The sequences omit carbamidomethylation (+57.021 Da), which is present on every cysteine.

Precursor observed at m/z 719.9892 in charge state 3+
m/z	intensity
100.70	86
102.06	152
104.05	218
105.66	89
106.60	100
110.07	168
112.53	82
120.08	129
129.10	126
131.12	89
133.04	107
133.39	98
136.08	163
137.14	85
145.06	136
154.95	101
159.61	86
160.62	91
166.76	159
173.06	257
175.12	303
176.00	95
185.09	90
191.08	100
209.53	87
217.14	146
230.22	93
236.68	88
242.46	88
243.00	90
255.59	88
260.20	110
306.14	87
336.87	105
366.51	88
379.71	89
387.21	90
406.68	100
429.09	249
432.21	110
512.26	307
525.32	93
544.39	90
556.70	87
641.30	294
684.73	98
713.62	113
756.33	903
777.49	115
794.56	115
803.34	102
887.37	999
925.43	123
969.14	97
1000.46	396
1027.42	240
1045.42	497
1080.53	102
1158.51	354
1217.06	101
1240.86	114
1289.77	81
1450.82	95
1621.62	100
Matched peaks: 175.12 (y1) | 512.26 (y4) | 641.30 (y5) | 756.33 (y6) | 887.37 (y7) | 1000.46 (y8) | 173.06 (b1) | 1045.42 (b9) | 1158.51 (b10) | 1027.42 (b9-H2O) | 145.06 (a1) | 102.06 (E immonium) | 104.05 (M immonium) | 110.07 (H immonium) | 136.08 (Y immonium)
Assignment: [Carbamyl]-EADLDHYSAIIMDEAHER (fairly high, 90%)
Modifications: carbamylation on the N-terminus
Monoisotopic mass: 2156.9433 Da
Explained intensity: 52%
Species: Homo sapiens
Neutral mass: 2156.946 Da

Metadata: Species: Homo sapiens. Sample conditions: clinical group: histologically normal; time: adult; material: CD4+ T cells; extract: basic reversed-phase peptide fractionation; method: basic reversed-phase fractionation, LTQ Orbitrap Velos; fraction: 19. The digesting enzyme was trypsin. The method of fragmentation was HCD.